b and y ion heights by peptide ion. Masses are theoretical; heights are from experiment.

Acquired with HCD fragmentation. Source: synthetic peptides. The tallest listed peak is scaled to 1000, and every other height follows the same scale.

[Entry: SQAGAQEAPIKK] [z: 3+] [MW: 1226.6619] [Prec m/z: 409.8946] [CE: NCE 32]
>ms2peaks
147.113 (270) y1
216.098 (707) b2
243.176 (219) y4²⁺
275.208 (611) y2
278.694 (81) y5²⁺
287.135 (127) b3
343.216 (4) y6²⁺
344.156 (58) b4
388.292 (111) y3
407.245 (66) y7²⁺
415.194 (157) b5
442.764 (86) y8²⁺
471.274 (163) y9²⁺
485.345 (1000) y4
506.793 (150) y10²⁺
543.252 (60) b6
556.382 (402) y5
672.295 (46) b7
685.424 (389) y6
813.483 (98) y7
884.520 (41) y8
941.541 (33) y9

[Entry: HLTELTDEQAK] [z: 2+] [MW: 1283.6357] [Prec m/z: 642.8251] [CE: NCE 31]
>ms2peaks
147.113 (274) y1
218.150 (156) y2
251.150 (1000) b2
346.208 (84) y3
352.198 (68) b3
475.251 (190) y4
481.241 (37) b4
534.254 (35) b9²⁺
590.278 (114) y5
691.326 (202) y6
695.372 (81) b6
804.410 (191) y7
810.399 (168) b7
933.452 (177) y8
939.442 (95) b8
1034.500 (945) y9
1067.500 (79) b9
1147.584 (232) y10

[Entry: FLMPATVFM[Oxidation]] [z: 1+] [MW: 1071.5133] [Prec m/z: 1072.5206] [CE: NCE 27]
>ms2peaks
166.053 (50) y1
261.160 (109) b2
313.122 (289) y2
392.200 (47) b3
412.190 (67) y3
489.253 (20) b4
513.238 (128) y4
560.290 (39) b5
584.275 (13) y5
661.338 (103) b6
681.328 (1000) y6
760.406 (143) b7
812.368 (192) y7
907.475 (40) b8
925.452 (4) y8

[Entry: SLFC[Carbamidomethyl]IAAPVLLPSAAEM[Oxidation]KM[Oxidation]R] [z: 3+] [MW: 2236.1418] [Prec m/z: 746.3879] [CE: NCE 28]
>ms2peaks
175.119 (17) y1
201.123 (319) b2
322.154 (11) y2
348.192 (184) b3
450.249 (8) y3
478.220 (5) y8²⁺
508.222 (172) b4
526.747 (160) y9²⁺
583.289 (73) y10²⁺
597.285 (13) y4
621.307 (50) b5
639.831 (75) y11²⁺
689.365 (17) y12²⁺
692.344 (41) b6
737.891 (1000) y13²⁺
763.381 (41) b7
773.410 (465) y14²⁺
797.364 (31) y6
808.929 (918) y15²⁺
865.471 (409) y16²⁺
868.402 (11) y7
945.486 (249) y17²⁺
955.434 (20) y8
959.502 (17) b9
1019.020 (76) y18²⁺
1052.486 (594) y9
1165.570 (94) y10
1278.654 (46) y11
1377.723 (12) y12
1474.776 (58) y13
1545.813 (8) y14

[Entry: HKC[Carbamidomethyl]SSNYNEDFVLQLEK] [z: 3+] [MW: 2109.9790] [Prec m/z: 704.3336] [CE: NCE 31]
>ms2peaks
147.113 (228) y1
266.161 (104) b2
276.155 (180) y2
357.653 (54) b6²⁺
389.239 (411) y3
439.185 (132) b7²⁺
496.206 (300) b8²⁺
513.224 (28) b4
517.298 (420) y4
560.727 (212) b9²⁺
600.256 (48) b5
618.241 (514) b10²⁺
630.382 (1000) y5
691.775 (133) b11²⁺
714.299 (266) b6
729.451 (619) y6
741.309 (130) b12²⁺
797.851 (74) b13²⁺
861.881 (35) b14²⁺
876.519 (578) y7
877.362 (177) b7
991.546 (682) y8
1120.589 (419) y9
1234.631 (207) y10

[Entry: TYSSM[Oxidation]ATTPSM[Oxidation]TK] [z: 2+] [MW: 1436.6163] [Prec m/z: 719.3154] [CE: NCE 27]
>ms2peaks
147.113 (37) y1
248.160 (78) y2
265.118 (474) b2
352.150 (167) b3
395.196 (53) y3
439.182 (27) b4
482.228 (46) y4
500.228 (117) y9²⁺
543.744 (60) y10²⁺
579.281 (1000) y5
586.218 (55) b5
587.260 (170) y11²⁺
657.255 (63) b6
668.792 (86) y12²⁺
680.328 (457) y6
758.303 (34) b7
781.376 (600) y7
852.413 (576) y8
859.350 (31) b8
999.449 (209) y9
1086.481 (281) y10
1173.513 (735) y11